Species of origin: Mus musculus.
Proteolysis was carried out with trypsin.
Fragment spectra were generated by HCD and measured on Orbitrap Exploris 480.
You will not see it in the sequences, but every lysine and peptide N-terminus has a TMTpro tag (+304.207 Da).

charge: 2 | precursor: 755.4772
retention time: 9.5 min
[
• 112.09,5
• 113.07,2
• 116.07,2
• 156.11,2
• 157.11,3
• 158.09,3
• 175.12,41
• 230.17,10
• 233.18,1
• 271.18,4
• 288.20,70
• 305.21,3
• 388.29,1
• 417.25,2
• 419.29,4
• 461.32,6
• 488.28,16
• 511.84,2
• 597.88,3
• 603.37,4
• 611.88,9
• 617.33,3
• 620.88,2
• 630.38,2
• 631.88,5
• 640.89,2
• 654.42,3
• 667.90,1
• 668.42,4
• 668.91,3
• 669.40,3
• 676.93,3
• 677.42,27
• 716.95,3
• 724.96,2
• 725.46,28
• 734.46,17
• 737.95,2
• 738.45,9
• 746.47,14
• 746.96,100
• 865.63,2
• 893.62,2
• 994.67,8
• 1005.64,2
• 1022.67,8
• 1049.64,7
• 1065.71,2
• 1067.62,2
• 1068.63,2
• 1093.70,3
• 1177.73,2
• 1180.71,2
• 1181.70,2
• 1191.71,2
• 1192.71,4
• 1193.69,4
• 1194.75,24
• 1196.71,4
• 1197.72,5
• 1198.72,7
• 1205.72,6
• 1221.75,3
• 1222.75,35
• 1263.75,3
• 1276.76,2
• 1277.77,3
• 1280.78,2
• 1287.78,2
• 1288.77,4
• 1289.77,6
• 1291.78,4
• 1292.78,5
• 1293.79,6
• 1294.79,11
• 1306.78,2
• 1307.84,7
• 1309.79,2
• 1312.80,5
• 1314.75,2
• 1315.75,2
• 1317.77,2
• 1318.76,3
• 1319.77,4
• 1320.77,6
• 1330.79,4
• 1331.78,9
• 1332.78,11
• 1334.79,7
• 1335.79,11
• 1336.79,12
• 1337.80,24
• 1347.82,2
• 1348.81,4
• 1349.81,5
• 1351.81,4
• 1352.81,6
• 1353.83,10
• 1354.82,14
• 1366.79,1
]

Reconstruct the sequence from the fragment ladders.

The precursor at m/z 755.4772 with charge 2+ has a neutral mass of 1508.940 Da.

y ladder (C-terminus first), start = water + proton (19.018):
y1 175.12: +156.10 = R
y2 288.20: +113.08 = L/I
y3 417.25: +129.05 = E
y4 488.28: +71.03 = A
y5 617.33: +129.05 = E
y6 1049.64: +432.31 = K(+304.21)
Mass difference, last y ion to MH+: 460.31 = R with the terminal +304.21

b ladder (N-terminus first), start = proton (1.007):
b1 461.32: +460.31 = R with the terminal +304.21
b2 893.62: +432.30 = K(+304.21)
b3 1022.67: +129.05 = E
b4 1093.70: +71.03 = A
b5 1222.75: +129.05 = E
Step from the final b ion to the whole peptide (MH+ - H2O): 269.19 = a gap that may be L/I + R (this step gives no order)

The peptide RKEAELR is the match, with a theoretical mass of 1508.928 Da. The ladders do not distinguish L from I.

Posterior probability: 0.99
Ion assignments:
- y_1+, 175.12
- y_2+, 288.20
- y_3+, 417.25
- y_4+, 488.28
- y_5+, 617.33
- y_6+, 1049.64
- b_1+, 461.32
- b_2+, 893.62
- b_3+, 1022.67
- b_4+, 1093.70
- b_5+, 1222.75
- b_5++, 611.88
- b_6++, 668.42
- y_1-H2O+, 157.11
- y_1-NH3+, 158.09
- y_2-NH3+, 271.18
- b_3-NH3+, 1005.64
- b_5-NH3+, 1205.72
- b_5-NH3++, 603.37
- a_2+, 865.63
- a_3+, 994.67
- a_4+, 1065.71
- a_5+, 1194.75
- precursor-H2O++, 746.47
- precursor-NH3++, 746.96
- Imm-R-NH3, 112.09
- intact tag, 305.21